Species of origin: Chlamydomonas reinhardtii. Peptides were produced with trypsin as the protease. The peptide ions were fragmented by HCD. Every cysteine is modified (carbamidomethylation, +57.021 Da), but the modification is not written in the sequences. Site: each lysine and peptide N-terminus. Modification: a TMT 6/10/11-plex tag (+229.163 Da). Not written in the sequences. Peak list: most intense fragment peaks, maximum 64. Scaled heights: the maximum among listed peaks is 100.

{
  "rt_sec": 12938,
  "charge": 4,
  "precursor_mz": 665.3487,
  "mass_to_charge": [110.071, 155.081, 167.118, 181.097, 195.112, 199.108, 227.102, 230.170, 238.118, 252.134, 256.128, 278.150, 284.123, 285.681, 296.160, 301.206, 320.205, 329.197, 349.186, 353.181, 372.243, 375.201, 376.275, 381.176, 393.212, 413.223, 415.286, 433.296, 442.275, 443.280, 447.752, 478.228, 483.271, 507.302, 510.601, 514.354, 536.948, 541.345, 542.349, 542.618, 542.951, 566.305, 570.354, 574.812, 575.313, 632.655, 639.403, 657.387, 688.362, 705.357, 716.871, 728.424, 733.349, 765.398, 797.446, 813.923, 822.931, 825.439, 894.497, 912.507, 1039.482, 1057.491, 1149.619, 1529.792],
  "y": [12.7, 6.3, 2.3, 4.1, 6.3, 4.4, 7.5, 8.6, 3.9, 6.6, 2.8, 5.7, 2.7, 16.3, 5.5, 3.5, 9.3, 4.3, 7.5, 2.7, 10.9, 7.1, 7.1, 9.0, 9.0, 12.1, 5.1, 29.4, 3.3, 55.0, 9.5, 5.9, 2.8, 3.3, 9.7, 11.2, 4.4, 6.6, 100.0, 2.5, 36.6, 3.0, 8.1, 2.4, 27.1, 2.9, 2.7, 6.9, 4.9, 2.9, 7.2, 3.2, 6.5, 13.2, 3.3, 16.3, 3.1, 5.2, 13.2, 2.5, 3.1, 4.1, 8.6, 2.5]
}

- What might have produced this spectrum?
  AAAVPPPTPPGPEPSAPS(+79.97)ASHGK
How sure: 0.98

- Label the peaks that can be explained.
  376.28: y1, 433.30: y2, 570.35: y3, 285.68: y3++, 657.39: y4, 329.20: y4++, 728.42: y5, 301.21: b1, 372.24: b2, 443.28: b3, 542.35: b4, 639.40: b5, 797.45: y6-H3PO4, 894.50: y7-H3PO4, 447.75: y7-H3PO4++, 483.27: y8-H3PO4++, 1149.62: y10-H3PO4, 575.31: y10-H3PO4++, 688.36: y12-H3PO4++, 716.87: y13-H3PO4++, 1529.79: y14-H3PO4, 765.40: y14-H3PO4++, 813.92: y15-H3PO4++, 415.29: a3, 514.35: a4, 155.08: internal-PG, 167.12: internal-PP-CO, 181.10: internal-PT-H2O, 195.11: internal-PP, 199.11: internal-PT, 227.10: internal-PE, 238.12: internal-PSA-H2O, 252.13: internal-PPG, 256.13: internal-PSA, 278.15: internal-PPT-H2O, 284.12: internal-GPE, 296.16: internal-PPT, 349.19: internal-PPGP, 353.18: internal-TPPG, 381.18: internal-PGPE, 393.21: internal-PPPT, 478.23: internal-PPGPE, 110.07: imm. H, 230.17: intact tag

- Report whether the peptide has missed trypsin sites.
  Zero missed sites.

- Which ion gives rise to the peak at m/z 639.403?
  The ion observed at m/z 639.403 is b5. It represents the first 5 residues (AAAVP), charge 1+.